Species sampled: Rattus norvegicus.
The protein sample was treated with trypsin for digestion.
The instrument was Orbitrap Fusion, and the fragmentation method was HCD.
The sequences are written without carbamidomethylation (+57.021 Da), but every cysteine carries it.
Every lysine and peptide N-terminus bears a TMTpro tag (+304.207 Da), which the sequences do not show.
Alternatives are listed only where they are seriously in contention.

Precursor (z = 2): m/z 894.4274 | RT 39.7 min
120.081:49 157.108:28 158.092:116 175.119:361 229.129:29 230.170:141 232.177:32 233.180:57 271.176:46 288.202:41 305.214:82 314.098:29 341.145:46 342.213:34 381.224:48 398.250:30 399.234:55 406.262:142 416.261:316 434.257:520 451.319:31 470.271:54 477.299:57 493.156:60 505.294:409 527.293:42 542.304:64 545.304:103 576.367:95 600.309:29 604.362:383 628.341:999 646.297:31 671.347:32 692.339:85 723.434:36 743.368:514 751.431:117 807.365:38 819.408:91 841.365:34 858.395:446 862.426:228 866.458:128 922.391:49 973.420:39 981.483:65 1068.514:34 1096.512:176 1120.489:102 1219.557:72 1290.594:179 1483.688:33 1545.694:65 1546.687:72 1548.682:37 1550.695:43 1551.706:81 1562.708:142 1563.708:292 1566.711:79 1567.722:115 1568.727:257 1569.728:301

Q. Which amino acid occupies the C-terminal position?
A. Arginine, R.

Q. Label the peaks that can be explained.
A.
- 175.119: y_1
- 288.202: y_2
- 416.261: y_3
- 545.304: y_4
- 692.339: y_5
- 807.365: y_6
- 922.391: y_7
- 434.257: b_1
- 505.294: b_2
- 604.362: b_3
- 751.431: b_4
- 866.458: b_5
- 981.483: b_6
- 1096.512: b_7
- 157.108: y_1-H2O
- 158.092: y_1-NH3
- 271.176: y_2-NH3
- 398.250: y_3-H2O
- 399.234: y_3-NH3
- 527.293: y_4-H2O
- 628.341: y_5-CH4SO
- 743.368: y_6-CH4SO
- 858.395: y_7-CH4SO
- 973.420: y_8-CH4SO
- 1120.489: y_9-CH4SO
- 1219.557: y_10-CH4SO
- 1290.594: y_11-CH4SO
- 406.262: a_1
- 477.299: a_2
- 576.367: a_3
- 723.434: a_4
- 1068.514: a_7
- 862.426: precursor-CH4SO++
- 493.156: int. FDDD
- 120.081: immonium F
- 305.214: cleaved tag

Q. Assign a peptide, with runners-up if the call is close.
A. EAVFDDDM[Oxidation]EQLR (confidence 99%)

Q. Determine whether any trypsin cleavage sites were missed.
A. Count: 0.

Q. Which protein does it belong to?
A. Cytoplasmic linker associated protein 1 (Clasp1, F1LNQ9), residues 1323 to 1334.

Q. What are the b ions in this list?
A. b1, b2, b3, b4, b5, b6 and b7.

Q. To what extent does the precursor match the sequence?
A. Error in ppm: +1.9 (calculated m/z 894.4257).